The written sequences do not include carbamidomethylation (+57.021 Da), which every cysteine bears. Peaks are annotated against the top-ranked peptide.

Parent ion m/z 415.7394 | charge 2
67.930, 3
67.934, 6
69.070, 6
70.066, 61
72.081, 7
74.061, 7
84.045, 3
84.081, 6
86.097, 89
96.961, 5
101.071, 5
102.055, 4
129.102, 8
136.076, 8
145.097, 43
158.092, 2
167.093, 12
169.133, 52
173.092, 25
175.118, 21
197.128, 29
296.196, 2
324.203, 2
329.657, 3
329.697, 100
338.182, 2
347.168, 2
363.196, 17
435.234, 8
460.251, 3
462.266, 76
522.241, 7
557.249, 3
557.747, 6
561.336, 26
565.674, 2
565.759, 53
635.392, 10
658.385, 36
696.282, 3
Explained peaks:
m/z 175.118: y1 +R
m/z 363.196: y3 +ST
m/z 462.266: y4 +V
m/z 561.336: y5 +V
m/z 658.385: y6 +P
m/z 329.697: y6 2+
m/z 173.092: b2 +TA
m/z 158.092: y1-NH3
m/z 74.061: a1
m/z 145.097: a2
m/z 169.133: internal PV-CO
m/z 197.128: internal PV
m/z 296.196: internal PVV
m/z 70.066: immonium P
m/z 72.081: immonium V
Top hit: TAPVVSTR 0.99
Chemical formula: C35H63N11O12; Bond coverage: 5 of 7; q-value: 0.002; From protein: Keratin, type II cuticular Hb6 (KRT86, O43790); Protein's organism: Homo sapiens; Observed mass: 829.464 Da; Residues the ladder does not order: T1-A2, S6-T7

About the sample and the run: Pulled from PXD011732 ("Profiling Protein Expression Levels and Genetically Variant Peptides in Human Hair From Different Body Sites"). The biological material was derived from Homo sapiens. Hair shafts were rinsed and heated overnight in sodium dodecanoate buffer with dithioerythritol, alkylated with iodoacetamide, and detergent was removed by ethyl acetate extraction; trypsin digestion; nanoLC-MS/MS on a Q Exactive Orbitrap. Proteolytic enzyme: trypsin. Run on Q Exactive, fragmented with HCD.